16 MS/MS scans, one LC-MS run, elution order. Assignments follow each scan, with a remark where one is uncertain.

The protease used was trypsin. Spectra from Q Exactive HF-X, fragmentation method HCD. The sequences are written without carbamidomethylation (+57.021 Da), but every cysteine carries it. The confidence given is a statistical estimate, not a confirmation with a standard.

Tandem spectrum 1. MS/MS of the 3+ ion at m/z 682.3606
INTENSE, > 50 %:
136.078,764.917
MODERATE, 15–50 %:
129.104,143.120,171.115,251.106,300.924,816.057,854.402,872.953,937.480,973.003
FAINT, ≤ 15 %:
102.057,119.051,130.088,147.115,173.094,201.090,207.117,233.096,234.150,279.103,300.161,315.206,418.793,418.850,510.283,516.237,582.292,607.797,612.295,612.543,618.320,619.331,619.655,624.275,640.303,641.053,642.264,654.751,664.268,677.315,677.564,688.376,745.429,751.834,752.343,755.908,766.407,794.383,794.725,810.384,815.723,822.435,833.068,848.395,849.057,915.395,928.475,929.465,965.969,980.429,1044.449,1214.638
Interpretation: VAETDPGIRGDTSSGGTKPAK via the M+1 peak
Assignment confidence: 0.90
Could also be: none close
Molecular formula: C84H142N26O33
Explained peaks: y16++ = 764.917, y1-H2O = 129.104, b2 = 171.115, a2 = 143.120, y19++ = 937.480, y18++ = 872.953, y20++ = 973.003, y3 = 315.206, y1 = 147.115, b3 = 300.161, y16-H2O++ = 755.908, b5 = 516.237, y17++ = 822.435, y8 = 745.429, y19-H2O++ = 928.475, y1-NH3 = 130.088, immonium E = 102.057

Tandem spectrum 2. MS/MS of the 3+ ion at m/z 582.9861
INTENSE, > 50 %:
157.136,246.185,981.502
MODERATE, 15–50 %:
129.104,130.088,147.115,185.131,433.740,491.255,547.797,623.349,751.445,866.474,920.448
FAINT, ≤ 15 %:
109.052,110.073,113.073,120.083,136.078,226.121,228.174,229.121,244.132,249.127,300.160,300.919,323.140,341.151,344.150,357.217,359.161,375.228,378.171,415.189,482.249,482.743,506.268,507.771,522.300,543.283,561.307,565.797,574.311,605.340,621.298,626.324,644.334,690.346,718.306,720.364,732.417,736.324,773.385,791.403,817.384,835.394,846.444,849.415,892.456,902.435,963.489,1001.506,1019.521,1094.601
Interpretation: none found

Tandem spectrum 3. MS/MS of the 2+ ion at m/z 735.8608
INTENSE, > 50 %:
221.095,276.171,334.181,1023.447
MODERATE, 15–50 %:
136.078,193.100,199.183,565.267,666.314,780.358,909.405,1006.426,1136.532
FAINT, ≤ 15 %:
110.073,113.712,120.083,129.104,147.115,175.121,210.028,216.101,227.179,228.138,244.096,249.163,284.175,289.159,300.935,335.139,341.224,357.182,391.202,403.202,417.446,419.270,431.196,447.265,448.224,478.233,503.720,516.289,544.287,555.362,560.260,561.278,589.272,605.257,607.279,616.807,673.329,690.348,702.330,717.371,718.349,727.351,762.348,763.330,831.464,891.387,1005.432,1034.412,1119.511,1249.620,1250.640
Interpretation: GYLLNENTSSDTR via the M+1 peak
Assignment confidence: 0.99
Could also be: none close
Molecular formula: C60H96N18O25
Explained peaks: b3 = 334.181, y9 = 1023.447, b2 = 221.095, y2 = 276.171, y7 = 780.358, y10 = 1136.532, a2 = 193.100, y8 = 909.405, immonium Y = 136.078, y5 = 565.267, y6 = 666.314, internal LL-CO = 199.183, y9-NH3 = 1006.426, y1 = 175.121, y4 = 478.233, b5-NH3 = 544.287, internal LL = 227.179, internal LN = 228.138, y10-NH3++ = 560.260, y11 = 1249.620, y10-NH3 = 1119.511, y7-NH3 = 763.330, y8-H2O = 891.387, b4 = 447.265, internal NE = 244.096, y9-H2O = 1005.432, internal LLN = 341.224, a4 = 419.270, y3 = 391.202, b6 = 690.348, b6-NH3 = 673.329, internal LNE = 357.182, internal NT = 216.101, y7-H2O = 762.348

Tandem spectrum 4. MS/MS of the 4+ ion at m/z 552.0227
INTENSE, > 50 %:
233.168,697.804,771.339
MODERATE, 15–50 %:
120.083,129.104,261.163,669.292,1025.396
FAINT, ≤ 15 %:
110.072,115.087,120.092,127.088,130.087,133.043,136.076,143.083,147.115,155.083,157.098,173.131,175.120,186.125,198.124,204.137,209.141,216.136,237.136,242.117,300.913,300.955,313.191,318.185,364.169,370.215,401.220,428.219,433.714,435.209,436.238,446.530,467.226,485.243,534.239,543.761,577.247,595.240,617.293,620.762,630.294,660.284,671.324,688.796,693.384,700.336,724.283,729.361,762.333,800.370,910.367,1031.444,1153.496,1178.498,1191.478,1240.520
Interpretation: AAEKENGATVFGYHVNDPER via the M+1 peak
Assignment confidence: 0.90
Could also be: none close
Molecular formula: C95H142N28O33
Explained peaks: immonium F = 120.083, y3 = 401.220, y10++ = 617.293, y6 = 729.361, y7++ = 433.714, y1 = 175.120, y5 = 630.294, y9++ = 543.761, a2 = 115.087, immonium H = 110.072, immonium Y = 136.076, b7 = 700.336, b2 = 143.083

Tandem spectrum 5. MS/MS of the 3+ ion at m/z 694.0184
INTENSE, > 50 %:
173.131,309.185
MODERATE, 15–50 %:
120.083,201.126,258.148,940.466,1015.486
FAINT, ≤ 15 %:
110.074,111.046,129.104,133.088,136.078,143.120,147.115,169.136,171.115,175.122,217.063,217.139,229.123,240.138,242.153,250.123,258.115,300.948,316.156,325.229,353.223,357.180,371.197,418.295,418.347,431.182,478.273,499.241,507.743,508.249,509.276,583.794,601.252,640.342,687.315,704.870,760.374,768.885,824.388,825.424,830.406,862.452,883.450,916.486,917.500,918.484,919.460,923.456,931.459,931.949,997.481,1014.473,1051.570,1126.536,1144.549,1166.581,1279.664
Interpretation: SIDDIQELN(deam)KVEADNFTK
Assignment confidence: 0.99
Could also be: none close
Molecular formula: C89H142N22O35; Precursor mass error: +15.6 ppm
Explained peaks: a2 = 173.131, y16++ = 940.466, b2 = 201.126, immonium F = 120.083, y10 = 1166.581, y13-NH3++ = 760.374, y8 = 923.456, internal IQ = 242.153, y1 = 147.115, y16-NH3++ = 931.949, y1-H2O = 129.104, y13++ = 768.885, y7 = 824.388, y14++ = 825.424, internal IQE = 371.197, y16-H2O++ = 931.459, b3 = 316.156, b4 = 431.182, y4 = 509.276, y10++ = 583.794, y11 = 1279.664, y9 = 1051.570, internal ID = 229.123, y11++ = 640.342, y12++ = 704.870, internal DIQ = 357.180

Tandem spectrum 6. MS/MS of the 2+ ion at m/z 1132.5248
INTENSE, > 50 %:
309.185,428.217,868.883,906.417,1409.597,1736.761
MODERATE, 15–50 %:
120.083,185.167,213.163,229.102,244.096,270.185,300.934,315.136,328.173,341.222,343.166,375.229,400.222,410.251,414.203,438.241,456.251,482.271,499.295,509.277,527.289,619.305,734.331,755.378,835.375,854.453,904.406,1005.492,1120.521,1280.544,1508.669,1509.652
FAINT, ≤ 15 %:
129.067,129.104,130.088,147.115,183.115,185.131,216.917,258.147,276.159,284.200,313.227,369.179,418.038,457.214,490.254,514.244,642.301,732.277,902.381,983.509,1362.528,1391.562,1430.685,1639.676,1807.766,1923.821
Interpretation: LVGADAPMVECDVATDEDVEK via the M+1 peak
Assignment confidence: 0.99
Could also be: none close
Molecular formula: C93H151N23O38S2
Explained peaks: y15 = 1736.761, y15++ = 868.883, y12 = 1409.597, y8 = 906.417, b6 = 527.289, a2 = 185.167, y11 = 1280.544, y7 = 835.375, b5-H2O = 438.241, b5 = 456.251, b3 = 270.185, b2 = 213.163, a6 = 499.295, y13 = 1508.669, internal GADA = 315.136, y16++ = 904.406, y10 = 1120.521, y5 = 619.305, internal GAD = 244.096, y9 = 1005.492, internal VGAD = 343.166, y3 = 375.229, internal PM = 229.102, y6 = 734.331, internal PMV = 328.173, b6-H2O = 509.277, b8 = 755.378, b4 = 341.222, b9 = 854.453, y2 = 276.159, y1 = 147.115, y12-H2O = 1391.562, y14 = 1639.676, y4 = 490.254, internal PMVECD = 732.277, y16 = 1807.766, a4 = 313.227, y1-H2O = 129.104, y1-NH3 = 130.088, y2-H2O = 258.147, internal GA = 129.067, b10 = 983.509

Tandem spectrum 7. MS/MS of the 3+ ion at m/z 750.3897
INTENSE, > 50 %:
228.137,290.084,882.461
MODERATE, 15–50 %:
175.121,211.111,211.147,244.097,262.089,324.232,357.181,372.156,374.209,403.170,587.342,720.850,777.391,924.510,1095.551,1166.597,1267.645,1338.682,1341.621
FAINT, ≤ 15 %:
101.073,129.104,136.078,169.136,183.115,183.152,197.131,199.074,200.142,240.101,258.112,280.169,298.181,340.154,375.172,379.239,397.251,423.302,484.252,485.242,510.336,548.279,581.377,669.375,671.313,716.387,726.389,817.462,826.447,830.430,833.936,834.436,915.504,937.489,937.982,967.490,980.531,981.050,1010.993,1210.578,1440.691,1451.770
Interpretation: INEQPLIVMDGAHNEPAMIR via the M+1 peak
Assignment confidence: 0.99
Could also be: none close
Molecular formula: C96H158N28O30S2
Explained peaks: y16++ = 882.461, b2 = 228.137, b3 = 357.181, internal PL = 211.147, internal VMDG = 403.170, internal PLI = 324.232, y5 = 587.342, y13++ = 720.850, y1 = 175.121, internal NEQ = 372.156, y14++ = 777.391, internal NE = 244.097, y12 = 1341.621, y10 = 1095.551, b2-NH3 = 211.111, y7 = 830.430, y8 = 967.490, internal PL-CO = 183.152, y13 = 1440.691, y17-NH3++ = 937.982, y12++ = 671.313, y11 = 1210.578, internal PLIV = 423.302, internal EQ = 258.112, b4 = 485.242, internal EQ-H2O = 240.101, y10++ = 548.279, b3-NH3 = 340.154, a2 = 200.142, y17-H2O++ = 937.489, immonium Q = 101.073, y15++ 13C = 834.436, internal PLIVMD = 669.375, y6 = 716.387, y15++ = 833.936, y8++ = 484.252

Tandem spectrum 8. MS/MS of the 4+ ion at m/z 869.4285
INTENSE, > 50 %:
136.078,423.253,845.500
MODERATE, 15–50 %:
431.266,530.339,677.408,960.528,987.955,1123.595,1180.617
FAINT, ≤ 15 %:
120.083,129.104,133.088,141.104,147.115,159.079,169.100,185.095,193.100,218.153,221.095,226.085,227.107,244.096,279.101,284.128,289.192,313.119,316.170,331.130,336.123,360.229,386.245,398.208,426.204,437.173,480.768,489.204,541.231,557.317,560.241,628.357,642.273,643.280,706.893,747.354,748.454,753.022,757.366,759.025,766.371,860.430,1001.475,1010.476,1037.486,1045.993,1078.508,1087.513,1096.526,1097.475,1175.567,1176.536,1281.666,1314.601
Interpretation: ENSLDTGSKEDGGKLPEFDATTGYDPAFVAAAAK via the M+2 peak
Assignment confidence: 0.99
Could also be: none close
Molecular formula: C151H230N38O56
Explained peaks: y9 = 845.500, y9++ = 423.253, immonium Y = 136.078, y10 = 960.528, y7 = 677.408, y12 = 1180.617, y5 = 431.266, y6 = 530.339, y11 = 1123.595, internal TGYD = 437.173, immonium F = 120.083, internal PEFD = 489.204, b2 = 244.096, b3-H2O = 313.119, b2-H2O = 226.085, internal PA = 169.100, y4 = 360.229, internal GY-CO = 193.100, internal GYD = 336.123, y13 = 1281.666, b25++ = 1314.601, b19-H2O++ = 1001.475, b4-H2O = 426.204, y10++ = 480.768, b3 = 331.130, b20++ = 1045.993, y1-H2O = 129.104, b19++ = 1010.476, y2 = 218.153, y3 = 289.192, b21-H2O++ = 1087.513, internal YD = 279.101, b15++ = 766.371, internal PA-CO = 141.104, internal GY = 221.095, b21++ = 1096.526, internal TG = 159.079, internal PE = 227.107, y1 = 147.115, internal PEFDA = 560.241, internal DPA = 284.128, b20-NH3++ = 1037.486, b15-H2O++ = 757.366, b5-H2O = 541.231, internal PAF = 316.170, internal PAFVAA = 557.317

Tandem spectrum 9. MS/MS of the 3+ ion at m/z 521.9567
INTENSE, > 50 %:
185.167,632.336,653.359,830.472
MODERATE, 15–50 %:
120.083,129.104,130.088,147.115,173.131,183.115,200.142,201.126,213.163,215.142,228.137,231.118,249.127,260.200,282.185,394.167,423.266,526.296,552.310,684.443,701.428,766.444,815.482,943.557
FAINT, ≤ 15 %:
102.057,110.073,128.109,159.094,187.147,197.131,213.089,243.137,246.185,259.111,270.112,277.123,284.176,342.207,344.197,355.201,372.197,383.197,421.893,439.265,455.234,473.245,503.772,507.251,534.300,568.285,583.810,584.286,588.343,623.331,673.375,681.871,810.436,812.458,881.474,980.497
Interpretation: VTVPDGIAHFLEHK via the M+1 peak
Assignment confidence: 0.99
Could also be: none close
Molecular formula: C72H111N19O20
Explained peaks: y11++ = 632.336, y1 = 147.115, b2-H2O = 183.115, a2 = 173.131, b2 = 201.126, immonium F = 120.083, y1-H2O = 129.104, y1-NH3 = 130.088, b3-H2O = 282.185, y11-H2O++ = 623.331, y2 = 284.176, y7 = 881.474, y12++ = 681.871, immonium H = 110.073, y11+++ = 421.893, internal PDG = 270.112, y5 = 673.375, y6 = 810.436, internal PDGI = 383.197, y10++ = 583.810, immonium E = 102.057

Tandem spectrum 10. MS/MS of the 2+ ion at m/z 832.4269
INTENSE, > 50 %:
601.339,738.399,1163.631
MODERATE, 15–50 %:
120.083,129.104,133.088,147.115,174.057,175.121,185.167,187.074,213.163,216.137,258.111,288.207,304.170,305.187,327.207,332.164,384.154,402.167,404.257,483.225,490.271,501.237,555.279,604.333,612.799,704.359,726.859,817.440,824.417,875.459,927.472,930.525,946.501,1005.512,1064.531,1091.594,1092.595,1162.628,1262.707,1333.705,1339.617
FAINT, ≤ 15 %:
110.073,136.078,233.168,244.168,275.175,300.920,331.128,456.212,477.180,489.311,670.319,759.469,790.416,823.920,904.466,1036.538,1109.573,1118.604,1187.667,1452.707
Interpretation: GSGEAVAGETVAMVVSKA via the M+1 peak
Assignment confidence: 0.80
Could also be: none close
Explained peaks: y12 13C = 1163.631, y11 13C = 1092.595, b5 = 402.167, y12 = 1162.628, y4 = 404.257, y3 = 305.187, b6 = 501.237, y11 = 1091.594, b5-H2O = 384.154, b6-H2O = 483.225, b4 = 331.128

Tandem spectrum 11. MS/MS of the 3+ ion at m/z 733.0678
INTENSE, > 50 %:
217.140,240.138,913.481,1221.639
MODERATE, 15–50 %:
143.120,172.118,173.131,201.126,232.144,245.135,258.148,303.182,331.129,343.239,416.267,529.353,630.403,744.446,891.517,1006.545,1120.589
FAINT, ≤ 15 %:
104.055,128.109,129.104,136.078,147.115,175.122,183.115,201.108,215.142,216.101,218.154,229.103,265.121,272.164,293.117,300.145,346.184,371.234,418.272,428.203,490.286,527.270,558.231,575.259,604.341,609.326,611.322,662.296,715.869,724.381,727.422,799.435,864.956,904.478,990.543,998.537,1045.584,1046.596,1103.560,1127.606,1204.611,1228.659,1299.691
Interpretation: VTGIPMAQVATHCILGESLAK via the M+1 peak
Assignment confidence: 0.99
Could also be: none close
Molecular formula: C95H162N26O29S2
Explained peaks: y17++ = 913.481, b3-H2O = 240.138, a4 = 343.239, b3 = 258.148, b2 = 201.126, a2 = 173.131, immonium M = 104.055, y15++ = 799.435, b4 = 371.234, y12 = 1299.691, internal PMAQ = 428.203, y6 = 604.341, internal PMAQV = 527.270, y1-H2O = 129.104, y4 = 418.272, b2-H2O = 183.115, y9 = 990.543, y11 = 1228.659, y1 = 147.115, y10 = 1127.606, y2 = 218.154, internal TGI = 272.164, internal PMA = 300.145, y19++ = 998.537, y17-H2O++ = 904.478, y16++ = 864.956

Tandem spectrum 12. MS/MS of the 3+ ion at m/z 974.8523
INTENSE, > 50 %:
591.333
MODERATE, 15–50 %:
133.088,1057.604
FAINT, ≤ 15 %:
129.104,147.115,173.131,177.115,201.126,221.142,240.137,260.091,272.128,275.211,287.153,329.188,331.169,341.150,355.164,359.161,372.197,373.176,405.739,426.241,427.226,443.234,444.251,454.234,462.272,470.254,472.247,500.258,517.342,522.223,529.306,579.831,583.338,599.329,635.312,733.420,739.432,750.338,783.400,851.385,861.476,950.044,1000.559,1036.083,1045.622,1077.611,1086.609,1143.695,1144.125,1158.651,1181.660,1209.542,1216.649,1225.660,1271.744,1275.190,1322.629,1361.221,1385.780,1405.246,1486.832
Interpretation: LSGDVYDTATGELLTNLTPVQTDELKK via the M+1 peak
Assignment confidence: 0.99
Could also be: none close
Molecular formula: C127H209N31O47
Explained peaks: y9 = 1057.604, y10 = 1158.651, b4 = 373.176, y22++ = 1225.660, internal SGDV = 359.161, y9++ = 529.306, b2 = 201.126, a5 = 444.251, b5 = 472.247, internal SGD = 260.091, y21++ = 1144.125, a2 = 173.131, internal TATG = 331.169, y13 = 1486.832, y20++ = 1086.609, y12 = 1385.780, b12 = 1209.542, y18++ = 1000.559, y10++ = 579.831, y7 = 861.476, y11 = 1271.744, y6 = 733.420, b5-H2O = 454.234, y19++ = 1036.083, b3-H2O = 240.137, b6 = 635.312, b13 = 1322.629, y20-H2O++ = 1077.611, y17++ = 950.044, y4 = 517.342, internal GDV = 272.128, y25++ = 1361.221, y23++ = 1275.190, y1-H2O = 129.104, internal LTN = 329.188, y22-H2O++ = 1216.649, y2 = 275.211, internal NLTP = 426.241, b4-H2O = 355.164, b7 = 750.338, b8 = 851.385, y1 = 147.115

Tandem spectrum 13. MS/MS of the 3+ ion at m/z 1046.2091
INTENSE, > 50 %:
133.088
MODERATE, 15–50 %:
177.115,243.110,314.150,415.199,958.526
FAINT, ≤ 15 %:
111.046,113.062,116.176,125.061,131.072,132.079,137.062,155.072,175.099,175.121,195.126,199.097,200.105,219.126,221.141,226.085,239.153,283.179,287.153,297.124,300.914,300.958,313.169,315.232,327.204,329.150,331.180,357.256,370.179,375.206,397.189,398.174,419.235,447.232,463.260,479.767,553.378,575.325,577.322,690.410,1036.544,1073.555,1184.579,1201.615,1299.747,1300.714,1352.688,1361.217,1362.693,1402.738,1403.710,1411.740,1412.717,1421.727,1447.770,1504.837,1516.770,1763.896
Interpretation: NQATPTFTKPFLCLDTVQDPGNLGTMIR via the M+1 peak
Assignment confidence: 0.90
Could also be: none close
Molecular formula: C137H219N37O43S2
Explained peaks: y9 = 958.526, b2 = 243.110, b4 = 415.199, b3 = 314.150, y11 = 1201.615, y10 = 1073.555, y24++ = 1361.217, b2-NH3 = 226.085, y5 = 577.322, internal PTFTK = 575.325, b4-NH3 = 398.174, y9++ = 479.767, b4-H2O = 397.189, y1 = 175.121, b3-NH3 = 297.124, internal TPTF = 447.232, y11-NH3 = 1184.579, y24-NH3++ = 1352.688, y6 = 690.410, y25-H2O++ = 1402.738, y25++ = 1411.740, y14 = 1516.770

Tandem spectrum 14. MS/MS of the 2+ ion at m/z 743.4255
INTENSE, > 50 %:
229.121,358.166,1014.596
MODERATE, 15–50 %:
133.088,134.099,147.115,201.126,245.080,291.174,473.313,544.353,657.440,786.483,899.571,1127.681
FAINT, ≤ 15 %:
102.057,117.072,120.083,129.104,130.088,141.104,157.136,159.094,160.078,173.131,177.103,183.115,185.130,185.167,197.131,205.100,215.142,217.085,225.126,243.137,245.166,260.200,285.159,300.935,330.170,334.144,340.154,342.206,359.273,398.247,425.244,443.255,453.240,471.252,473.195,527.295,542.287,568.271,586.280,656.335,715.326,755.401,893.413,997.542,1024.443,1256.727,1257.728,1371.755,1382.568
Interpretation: IDEIDLELANVIK via the M+1 peak
Assignment confidence: 0.99
Could also be: none close
Molecular formula: C66H113N15O23
Explained peaks: b3 = 358.166, b2 = 229.121, y9 = 1014.596, y7 = 786.483, a2 = 201.126, internal DE = 245.080, y6 = 657.440, y8 = 899.571, y5 = 544.353, y4 = 473.313, y10 = 1127.681, y1 = 147.115, b4 = 471.252, internal EI-CO = 215.142, b5 = 586.280, y2 = 260.200, y12 = 1371.755, internal DEID = 473.195, b3-H2O = 340.154, a4 = 443.255, y11 13C = 1257.728, y1-NH3 = 130.088, y11 = 1256.727, a3 = 330.170, y1-H2O = 129.104, immonium E = 102.057, internal EI = 243.137, internal LA-CO = 157.136, internal LANV = 398.247, y3 = 359.273, internal LA = 185.130, internal ANV = 285.159, internal DE-CO = 217.085, internal EI-H2O = 225.126, internal IDL = 342.206, b4-H2O = 453.240, b5-H2O = 568.271

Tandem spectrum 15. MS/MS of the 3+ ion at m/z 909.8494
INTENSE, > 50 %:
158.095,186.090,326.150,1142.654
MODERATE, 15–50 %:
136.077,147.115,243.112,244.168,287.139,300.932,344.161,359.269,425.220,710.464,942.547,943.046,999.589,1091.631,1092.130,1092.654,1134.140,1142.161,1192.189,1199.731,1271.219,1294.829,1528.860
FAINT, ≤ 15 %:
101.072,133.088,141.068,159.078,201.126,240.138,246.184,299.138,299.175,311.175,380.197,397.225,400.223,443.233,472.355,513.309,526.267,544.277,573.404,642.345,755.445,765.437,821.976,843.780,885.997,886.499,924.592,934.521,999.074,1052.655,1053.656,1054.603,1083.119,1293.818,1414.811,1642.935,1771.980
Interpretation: NAGTVTGQLLELN(deam)SQFQTIHTILVK via the M+1 peak
Assignment confidence: 0.80
Could also be: NAGTVTGQLLELNSQFQTIHTILVK via the M+2 peak (0.05)
Explained peaks (first sequence): b2 = 186.090, b4-H2O = 326.150, a2 = 158.095, y20++ = 1142.654, b4 = 344.161, b5-H2O = 425.220, y19++ = 1092.130, y6 = 710.464, y3 = 359.269, y16++ = 943.046, y21++ = 1192.189, y1 = 147.115, y17++ = 999.589, b3 = 243.112, y10 = 1199.731, y23++ = 1271.219, internal TGQ = 287.139, y20-NH3++ = 1134.140, y14 = 1642.935, y13++ = 765.437, internal TV = 201.126, y12 = 1414.811, b6-H2O = 526.267, y9 13C = 1053.656, y8 = 924.592, y15++ = 886.499, y9 = 1052.655, internal TGQL = 400.223, y5 = 573.404, internal GT = 159.078, y2 = 246.184, y14++ = 821.976, internal GT-H2O = 141.068, y18-H2O++ = 1054.603, internal GQL = 299.175, b6 = 544.277, b5 = 443.233, y16-NH3++ = 934.521, y15 = 1771.980, immonium Q = 101.072, y4 = 472.355, y19-H2O++ = 1083.119

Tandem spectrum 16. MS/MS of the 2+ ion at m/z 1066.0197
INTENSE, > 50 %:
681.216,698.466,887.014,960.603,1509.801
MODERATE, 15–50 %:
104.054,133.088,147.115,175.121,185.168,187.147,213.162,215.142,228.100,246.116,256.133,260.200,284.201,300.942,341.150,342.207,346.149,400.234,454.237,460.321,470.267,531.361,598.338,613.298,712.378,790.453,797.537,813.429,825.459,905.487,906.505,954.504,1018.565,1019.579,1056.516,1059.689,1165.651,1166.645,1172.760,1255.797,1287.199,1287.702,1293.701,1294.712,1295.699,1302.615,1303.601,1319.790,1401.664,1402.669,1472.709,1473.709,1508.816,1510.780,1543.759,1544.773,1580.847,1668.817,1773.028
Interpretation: MNGSCAGGTGAFIDQMASLLK via the M+2 peak
Assignment confidence: 0.75
Could also be: MN(deam)GSCAGGTGAFIDQMASLLK via the M+1 peak (0.15)
Explained peaks (first sequence): y12 13C = 1294.712, y4 = 460.321, y8 = 905.487, y10 13C = 1166.645, y12 = 1293.701, y15 = 1508.816, y5 = 531.361, immonium M = 104.054, y2 = 260.200, y1 = 147.115, y10 = 1165.651, y7 = 790.453, y9 = 1018.565, precursor-NH3++ = 1056.516